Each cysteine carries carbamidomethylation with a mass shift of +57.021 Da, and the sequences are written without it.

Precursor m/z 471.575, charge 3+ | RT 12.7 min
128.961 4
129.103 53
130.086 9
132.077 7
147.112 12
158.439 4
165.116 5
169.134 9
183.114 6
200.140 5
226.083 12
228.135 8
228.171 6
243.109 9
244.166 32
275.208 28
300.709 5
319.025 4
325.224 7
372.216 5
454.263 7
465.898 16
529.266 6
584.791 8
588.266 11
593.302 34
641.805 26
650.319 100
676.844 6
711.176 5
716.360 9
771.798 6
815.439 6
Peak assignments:
m/z 129.10: y1-H2O
m/z 130.09: y1-NH3
m/z 147.11: y1
m/z 200.14: a2
m/z 228.14: b2
m/z 228.17: internal-VK
m/z 243.11: internal-NQ
m/z 244.17: y2
m/z 465.90: precursor-NH3+++
m/z 529.27: y9++
m/z 584.79: y10-NH3++
m/z 588.27: y5
m/z 593.30: y10++
m/z 641.81: y11-NH3++
m/z 650.32: y11++
m/z 716.36: y6
m/z 815.44: y7
Putative IDs: {"INQNQVKDDNPK": "near certain"}
Modifications: none | Elemental formula: C58H97N19O22 | Monoisotopic mass: 1411.7056 Da | Share of listed intensity explained: 74% | Bond coverage: 8 of 11 | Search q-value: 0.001 | Protein: Nuclear pore protein (nup62, Q86IX4) | Measured neutral mass: 1411.703 Da | Order taken from the database: N4-Q5, D8-N10

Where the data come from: The sample under study is from Dictyostelium discoideum. Recorded for this sample: strain: AX3; genotype: wild type; treatment: immunoprecipitation with anti-O-Ser-fucose antibody; extract: anti-FOS immunoprecipitate. Proteins were digested with trypsin. Note that the data were acquired on Q Exactive Plus with HCD fragmentation.